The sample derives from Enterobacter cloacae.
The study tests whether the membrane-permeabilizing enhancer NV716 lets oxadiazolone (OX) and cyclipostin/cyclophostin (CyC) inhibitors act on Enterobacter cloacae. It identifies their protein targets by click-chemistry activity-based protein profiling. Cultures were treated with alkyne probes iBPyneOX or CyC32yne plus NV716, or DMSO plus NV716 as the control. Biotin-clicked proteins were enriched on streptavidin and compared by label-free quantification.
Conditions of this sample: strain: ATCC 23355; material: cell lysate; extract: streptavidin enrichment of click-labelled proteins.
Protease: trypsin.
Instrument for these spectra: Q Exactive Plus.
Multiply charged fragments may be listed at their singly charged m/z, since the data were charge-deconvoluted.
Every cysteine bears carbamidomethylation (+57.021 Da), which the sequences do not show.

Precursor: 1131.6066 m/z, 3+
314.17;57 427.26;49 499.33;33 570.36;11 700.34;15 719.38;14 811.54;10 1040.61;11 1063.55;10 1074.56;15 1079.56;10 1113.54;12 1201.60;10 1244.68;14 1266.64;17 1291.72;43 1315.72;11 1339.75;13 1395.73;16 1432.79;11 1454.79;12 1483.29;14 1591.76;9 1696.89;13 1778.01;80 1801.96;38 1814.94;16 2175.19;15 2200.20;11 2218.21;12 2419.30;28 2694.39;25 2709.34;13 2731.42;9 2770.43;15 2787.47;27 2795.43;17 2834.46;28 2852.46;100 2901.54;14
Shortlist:
1) AIELLGTM(ox)QGGYNIHPLIDALDNDKLAPIAAK at M+1 (0.90)
Modified residues: oxidation on M8 | Formula: C151H247N39O47S | Cleavages seen: 14 of 31 | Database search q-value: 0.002
Matched peaks:
b3 314.17
b4 427.26
y5 499.33
y6 570.36
y14-NH3 2+ 719.38
y8 811.54
y10 1040.61
y13 1339.75
y14 1454.79
y28 2+ 1483.29
y17 1778.01
y23 2419.30
y25 2694.39
b25 2709.34
y26 2795.43
y27-H2O 2834.46
y27 2852.46
y28-CH4SO 2901.54